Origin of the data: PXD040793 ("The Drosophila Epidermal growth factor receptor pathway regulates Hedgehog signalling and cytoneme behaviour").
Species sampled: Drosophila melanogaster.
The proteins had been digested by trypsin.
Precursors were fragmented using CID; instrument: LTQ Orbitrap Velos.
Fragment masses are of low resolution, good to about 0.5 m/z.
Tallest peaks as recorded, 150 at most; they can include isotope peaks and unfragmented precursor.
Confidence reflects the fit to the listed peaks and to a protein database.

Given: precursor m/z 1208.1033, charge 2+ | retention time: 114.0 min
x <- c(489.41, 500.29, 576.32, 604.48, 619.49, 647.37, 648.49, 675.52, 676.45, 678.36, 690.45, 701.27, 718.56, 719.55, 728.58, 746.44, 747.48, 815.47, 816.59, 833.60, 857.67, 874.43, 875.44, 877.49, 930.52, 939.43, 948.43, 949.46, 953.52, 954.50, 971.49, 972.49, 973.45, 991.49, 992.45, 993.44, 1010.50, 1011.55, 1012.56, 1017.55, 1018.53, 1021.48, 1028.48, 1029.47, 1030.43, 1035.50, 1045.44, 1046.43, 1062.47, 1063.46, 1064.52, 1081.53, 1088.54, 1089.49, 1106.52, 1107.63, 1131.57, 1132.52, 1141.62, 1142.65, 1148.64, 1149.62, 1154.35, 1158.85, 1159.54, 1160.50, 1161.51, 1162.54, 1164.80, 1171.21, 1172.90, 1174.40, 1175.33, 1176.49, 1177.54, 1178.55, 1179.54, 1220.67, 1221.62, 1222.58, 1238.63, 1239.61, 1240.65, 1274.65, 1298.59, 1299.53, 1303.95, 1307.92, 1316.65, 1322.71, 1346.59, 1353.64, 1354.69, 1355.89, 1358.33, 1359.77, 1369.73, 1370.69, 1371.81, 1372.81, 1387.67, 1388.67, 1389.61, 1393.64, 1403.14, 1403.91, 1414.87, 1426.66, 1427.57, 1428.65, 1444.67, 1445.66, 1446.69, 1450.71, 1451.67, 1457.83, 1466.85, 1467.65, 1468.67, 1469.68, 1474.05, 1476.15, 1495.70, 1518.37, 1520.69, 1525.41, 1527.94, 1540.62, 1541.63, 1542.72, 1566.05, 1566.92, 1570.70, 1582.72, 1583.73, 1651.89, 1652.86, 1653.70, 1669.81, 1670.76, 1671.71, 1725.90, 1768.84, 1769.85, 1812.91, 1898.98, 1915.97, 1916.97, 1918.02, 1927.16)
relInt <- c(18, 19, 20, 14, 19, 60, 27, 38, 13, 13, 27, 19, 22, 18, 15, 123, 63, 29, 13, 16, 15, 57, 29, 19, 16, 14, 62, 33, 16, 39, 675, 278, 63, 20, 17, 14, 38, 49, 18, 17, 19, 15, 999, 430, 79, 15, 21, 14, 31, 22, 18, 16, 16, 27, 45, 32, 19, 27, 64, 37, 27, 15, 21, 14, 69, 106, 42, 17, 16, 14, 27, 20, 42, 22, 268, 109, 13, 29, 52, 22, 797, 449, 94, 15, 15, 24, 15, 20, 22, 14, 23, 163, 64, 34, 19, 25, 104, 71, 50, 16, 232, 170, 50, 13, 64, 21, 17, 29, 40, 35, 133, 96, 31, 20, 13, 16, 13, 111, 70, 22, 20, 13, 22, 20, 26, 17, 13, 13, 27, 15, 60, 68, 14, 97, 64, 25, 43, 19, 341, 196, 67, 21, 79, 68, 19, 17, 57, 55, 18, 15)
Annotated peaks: y_6 (690.45), y_8 (874.43), y_9 (971.49), y_10 (1028.48), y_11 (1141.62), y_12 (1238.63), y_13 (1353.64), y_14 (1467.65), y_15 (1582.72), y_16 (1669.81), y_17 (1768.84), y_18 (1915.97), b_6 (647.37), b_7 (746.44), b_9 (948.43), b_10 (1062.47), b_11 (1177.54), b_13 (1387.67), b_14 (1444.67), b_17 (1725.90), y_9-NH3 (954.50), y_10-H2O (1010.50), y_10-NH3 (1011.55), y_12-H2O (1220.67), y_12-NH3 (1221.62), y_14-NH3 (1450.71), b_8-H2O (815.47), b_10-NH3 (1045.44), b_11-H2O (1159.54), b_11-NH3 (1160.50), b_13-H2O (1369.73), b_14-H2O (1426.66), b_14-NH3 (1427.57), b_6 iso1 (648.49), b_7 iso1 (747.48), b_8-H2O iso1 (816.59), y_8 iso1 (875.44), b_9 iso1 (949.46), y_9 iso1 (972.49), y_10-NH3 iso1 (1012.56), y_10 iso1 (1029.47), b_10-NH3 iso1 (1046.43), b_10 iso1 (1063.46), y_11 iso1 (1142.65), b_11-NH3 iso1 (1161.51), b_11 iso1 (1178.55), y_12-NH3 iso1 (1222.58), y_12 iso1 (1239.61), y_13 iso1 (1354.69), b_13 iso1 (1388.67), b_14-NH3 iso1 (1428.65), b_14 iso1 (1445.66), y_14-NH3 iso1 (1451.67), y_14 iso1 (1468.67), y_15 iso1 (1583.73), y_16 iso1 (1670.76), y_17 iso1 (1769.85), y_18 iso1 (1916.97)
Suggested sequence: APALFFVSDNDPIGPPSSNQSVR
Confidence in the match: very strong, 99%
Modifications: none | Monoisotopic mass: 2414.1866 Da | Mass error: +2.2 ppm | Intensity explained: 77% | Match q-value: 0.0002 | Protein: LD15586p (l(2)k09913, Q7K274) | Taxon: Drosophila melanogaster | Order not fixed by the main ion series: A1-F5, P16-S17, S18-R23